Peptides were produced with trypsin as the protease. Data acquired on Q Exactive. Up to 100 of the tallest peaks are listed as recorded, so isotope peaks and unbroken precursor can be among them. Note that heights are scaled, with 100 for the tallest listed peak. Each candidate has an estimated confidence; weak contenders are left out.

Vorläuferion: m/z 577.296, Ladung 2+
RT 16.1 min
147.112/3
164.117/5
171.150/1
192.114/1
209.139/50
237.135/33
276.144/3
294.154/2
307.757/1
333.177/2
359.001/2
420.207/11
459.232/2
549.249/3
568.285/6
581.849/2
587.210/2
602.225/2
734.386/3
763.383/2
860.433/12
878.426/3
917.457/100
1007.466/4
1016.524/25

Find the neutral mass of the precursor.
Computed: 1152.577 Da. Method: (m/z − 1.00728) × 2.

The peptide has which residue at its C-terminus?
Lysine, K.

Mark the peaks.
y1+ 147.112
y3+ 333.177
y4+ 420.207
y5+ 549.249
y7+ 763.383
y8+ 860.433
y9+ 917.457
y9++ 459.232
y10+ 1016.524
b2+ 237.135
b3+ 294.154
b7+ 734.386
b9+ 878.426
b10+ 1007.466
b3-H2O+ 276.144
a2+ 209.139
prec-H2O++ 568.285

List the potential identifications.
HVGPTLESGEK
Assignment confidence: 99%

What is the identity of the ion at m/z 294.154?
The ion b3+ gives the peak at m/z 294.154; it corresponds to the first 3 residues (HVG), charge 1+.

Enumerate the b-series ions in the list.
b2, b3, b7, b9 and b10.